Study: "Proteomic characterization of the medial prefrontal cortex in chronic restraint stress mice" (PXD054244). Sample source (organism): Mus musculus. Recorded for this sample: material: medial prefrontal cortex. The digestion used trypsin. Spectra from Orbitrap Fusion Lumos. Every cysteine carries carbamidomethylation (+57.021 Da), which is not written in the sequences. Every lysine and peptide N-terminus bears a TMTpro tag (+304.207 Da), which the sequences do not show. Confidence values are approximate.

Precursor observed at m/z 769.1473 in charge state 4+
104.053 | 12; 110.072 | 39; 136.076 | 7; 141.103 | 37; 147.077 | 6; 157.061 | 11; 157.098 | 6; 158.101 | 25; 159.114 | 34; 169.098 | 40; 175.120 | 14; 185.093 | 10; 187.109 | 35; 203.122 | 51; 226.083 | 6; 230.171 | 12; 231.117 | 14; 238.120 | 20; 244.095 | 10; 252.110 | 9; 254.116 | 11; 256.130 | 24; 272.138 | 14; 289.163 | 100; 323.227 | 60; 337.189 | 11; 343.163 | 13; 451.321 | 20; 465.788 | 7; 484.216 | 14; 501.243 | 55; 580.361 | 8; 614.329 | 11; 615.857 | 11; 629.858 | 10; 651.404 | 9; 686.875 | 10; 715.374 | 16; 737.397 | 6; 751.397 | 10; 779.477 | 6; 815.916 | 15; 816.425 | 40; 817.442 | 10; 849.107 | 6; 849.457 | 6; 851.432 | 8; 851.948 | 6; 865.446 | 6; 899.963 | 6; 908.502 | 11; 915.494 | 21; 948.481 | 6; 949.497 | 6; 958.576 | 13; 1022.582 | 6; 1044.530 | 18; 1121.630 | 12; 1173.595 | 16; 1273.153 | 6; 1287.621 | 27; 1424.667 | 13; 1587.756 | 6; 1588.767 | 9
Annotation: [(175.120, "y1+"), (289.163, "y2+"), (501.243, "y4+"), (614.329, "y5+"), (715.374, "y6+"), (816.425, "y7+"), (915.494, "y8+"), (1044.530, "y9+"), (1287.621, "y11+"), (1424.667, "y12+"), (1587.756, "y13+"), (272.138, "y2-NH3+"), (484.216, "y4-NH3+"), (238.120, "int. SPA-H2O"), (256.130, "int. SPA"), (337.189, "int. PAPA"), (343.163, "int. SSPA"), (110.072, "imm. H"), (136.076, "imm. Y"), (1588.767, "y13+ M+1")]
Leading candidate: VSSSPAPAVSWLYHNEEVTTIPDNR
Est. probability: 99%
Calculated mass: 3072.5477 Da
Share of listed intensity explained: 43%